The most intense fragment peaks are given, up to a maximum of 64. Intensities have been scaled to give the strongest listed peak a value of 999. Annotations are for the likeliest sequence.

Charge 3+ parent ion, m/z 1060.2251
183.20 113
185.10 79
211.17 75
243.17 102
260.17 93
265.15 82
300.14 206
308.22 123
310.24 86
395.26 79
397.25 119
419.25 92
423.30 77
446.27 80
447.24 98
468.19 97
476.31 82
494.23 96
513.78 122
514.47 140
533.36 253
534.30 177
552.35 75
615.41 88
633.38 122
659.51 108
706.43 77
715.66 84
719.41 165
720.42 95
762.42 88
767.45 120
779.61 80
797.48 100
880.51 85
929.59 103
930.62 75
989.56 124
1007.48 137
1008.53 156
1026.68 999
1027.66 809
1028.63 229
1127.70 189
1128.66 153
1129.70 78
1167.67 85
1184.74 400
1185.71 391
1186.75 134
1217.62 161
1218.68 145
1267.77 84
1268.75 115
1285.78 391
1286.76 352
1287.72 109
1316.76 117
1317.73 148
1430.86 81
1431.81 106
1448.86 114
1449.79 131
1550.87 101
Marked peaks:
m/z 185.10: b2
m/z 243.17: y2-17
m/z 260.17: y2
m/z 300.14: b3
m/z 419.25: a4
m/z 446.27: y3
m/z 447.24: b4
m/z 513.78: y9(2+)
m/z 533.36: y4
m/z 615.41: b6-18 or y5-17
m/z 633.38: b6
m/z 719.41: y6
m/z 720.42: y6+i
m/z 762.42: b7
m/z 929.59: y8
m/z 930.62: y8+i
m/z 1007.48: b10
m/z 1026.68: y9
m/z 1027.66: y9+i
m/z 1127.70: y10
m/z 1128.66: y10+i
m/z 1167.67: y11-17
m/z 1184.74: y11
m/z 1217.62: b12
m/z 1218.68: b12+i
m/z 1267.77: y12-18
m/z 1268.75: y12-17
m/z 1285.78: y12
m/z 1286.76: y12+i
m/z 1316.76: b13
m/z 1430.86: y13-18
m/z 1448.86: y13
Assignment: LADFSVETGSPIVLEATYTGTPPISVSWIK (99%)
Molecular formula: C147H228N32O46
Calculated monoisotopic mass: 3177.6485 Da
Bonds covered: 18 of 29
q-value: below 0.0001
Source protein: Titin (TTN, Q8WZ42)
Protein's organism: Homo sapiens
Order not fixed by the main ion series: L1-A2, S5-V6, T8-S10, P11-I12, L14-T17, P23-I24, S25-V26, I29-K30

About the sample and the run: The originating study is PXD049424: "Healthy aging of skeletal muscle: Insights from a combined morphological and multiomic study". This one is from Homo sapiens. The sample: material: skeletal muscle biopsy; clinical group: healthy (no neuromuscular disorder); extract: whole tissue protein lysate, tryptic digest. The enzyme used for digestion was trypsin. How were the spectra acquired? On Orbitrap Fusion Lumos, using HCD. Fragment m/z values are accurate only to about 0.5.